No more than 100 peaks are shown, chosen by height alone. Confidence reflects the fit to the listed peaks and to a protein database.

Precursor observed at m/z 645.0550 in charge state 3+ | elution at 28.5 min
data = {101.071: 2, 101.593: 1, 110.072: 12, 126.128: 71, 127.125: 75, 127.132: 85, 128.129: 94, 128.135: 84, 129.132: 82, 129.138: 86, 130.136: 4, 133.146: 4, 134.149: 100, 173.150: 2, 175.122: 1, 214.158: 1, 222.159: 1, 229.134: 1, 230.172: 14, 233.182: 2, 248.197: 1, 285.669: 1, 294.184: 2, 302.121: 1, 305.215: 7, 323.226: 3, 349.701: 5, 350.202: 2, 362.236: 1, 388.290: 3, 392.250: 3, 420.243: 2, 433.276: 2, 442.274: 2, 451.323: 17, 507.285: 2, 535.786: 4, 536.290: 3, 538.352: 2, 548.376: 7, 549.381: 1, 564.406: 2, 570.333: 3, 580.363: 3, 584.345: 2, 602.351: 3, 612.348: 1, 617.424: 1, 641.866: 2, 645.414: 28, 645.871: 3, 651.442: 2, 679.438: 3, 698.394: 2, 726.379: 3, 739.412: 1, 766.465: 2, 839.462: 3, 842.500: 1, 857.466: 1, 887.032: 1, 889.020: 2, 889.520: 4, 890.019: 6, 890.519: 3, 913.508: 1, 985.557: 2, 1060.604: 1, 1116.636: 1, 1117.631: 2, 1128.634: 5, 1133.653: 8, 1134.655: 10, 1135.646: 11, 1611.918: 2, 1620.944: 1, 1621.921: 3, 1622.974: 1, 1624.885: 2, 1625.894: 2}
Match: [TMTpro]-SDEK[TMTpro]VDLSK[TMTpro] (confidence 99%)
Mods: a TMTpro tag on the N-terminus, a TMTpro tag on K4 and a TMTpro tag on K9; Elemental formula: C66[13C]21H148N14[15N]6O27; Calculated mass: 1932.1349 Da; Precursor mass error: +4.3 ppm; Share of listed intensity explained: 78%; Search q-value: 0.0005
Assigned peaks:
  126.128 reporter
  127.125 reporter
  127.132 reporter
  128.129 reporter
  128.135 reporter
  129.132 reporter
  129.138 reporter
  130.136 reporter
  133.146 reporter
  134.149 reporter
  305.215 intact tag
  392.250 b1
  433.276 y5^2+
  451.323 y1
  507.285 b2
  538.352 y2
  584.345 b5^2+
  641.866 b6^2+
  651.442 y3
  698.394 b7^2+
  766.465 y4

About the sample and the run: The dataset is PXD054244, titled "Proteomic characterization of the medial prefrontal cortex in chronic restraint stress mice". Species sampled: Mus musculus. Conditions of this sample: material: medial prefrontal cortex. The digestion used trypsin. The instrument used was Orbitrap Fusion Lumos.